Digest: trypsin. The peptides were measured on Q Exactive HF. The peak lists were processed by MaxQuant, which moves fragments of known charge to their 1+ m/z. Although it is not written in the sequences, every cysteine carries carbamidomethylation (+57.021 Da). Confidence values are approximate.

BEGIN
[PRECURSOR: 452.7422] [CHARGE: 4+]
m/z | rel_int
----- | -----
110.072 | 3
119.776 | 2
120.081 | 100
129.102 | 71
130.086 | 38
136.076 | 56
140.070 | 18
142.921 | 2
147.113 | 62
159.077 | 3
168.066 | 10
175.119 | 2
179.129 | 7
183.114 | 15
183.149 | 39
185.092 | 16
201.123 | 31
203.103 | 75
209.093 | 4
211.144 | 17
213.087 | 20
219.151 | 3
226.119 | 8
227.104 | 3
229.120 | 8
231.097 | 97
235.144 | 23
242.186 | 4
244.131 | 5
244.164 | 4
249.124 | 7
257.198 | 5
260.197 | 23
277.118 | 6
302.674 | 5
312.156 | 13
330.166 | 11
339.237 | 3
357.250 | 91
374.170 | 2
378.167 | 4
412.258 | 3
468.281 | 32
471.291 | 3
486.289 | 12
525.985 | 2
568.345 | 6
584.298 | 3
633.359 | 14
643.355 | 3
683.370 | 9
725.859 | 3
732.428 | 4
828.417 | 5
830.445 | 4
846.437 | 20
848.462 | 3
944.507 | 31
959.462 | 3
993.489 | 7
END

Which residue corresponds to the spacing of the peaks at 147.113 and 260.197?
The residue mass of leucine or isoleucine (L/I) is 113.084, which matches the gap of 113.084.

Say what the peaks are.
ion	m/z
y(1) +K	147.11
y(2) +L	260.20
y(3) +P	357.25
y(3)++	179.13
y(4) +E	486.29
y(5) +F	633.36
y(6) +V	732.43
y(8) +PD	944.51
b(2) +TE	231.10
b(3) +V	330.17
y(1)-H2O	129.10
y(1)-NH3	130.09
y(2)-H2O	242.19
y(3)-H2O	339.24
y(4)-H2O	468.28
b(2)-H2O	213.09
b(3)-H2O	312.16
b(7)-H2O	846.44
a(2)	203.10
int PL-CO	183.15
int EV-CO	201.12
int EP-H2O	209.09
int PL	211.14
int EP	227.10
int EV	229.12
int DK	244.13
int FE-CO	249.12
int KK	257.20
int FE	277.12
int FEP	374.17
int VYD	378.17
F immonium	120.08
Y immonium	136.08

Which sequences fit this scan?
TEVYDKKPDVFEPLK, probability 0.99

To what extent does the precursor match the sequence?
We calculate m/z 452.7424, so the error is -0.4 ppm.

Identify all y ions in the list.
y1, y2, y3, y4, y5, y6 and y8.

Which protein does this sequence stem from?
Carbonic anhydrase (LOC100834303, A0A0Q3GCH7), residues 91 to 105.

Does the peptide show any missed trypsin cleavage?
1 (after K6).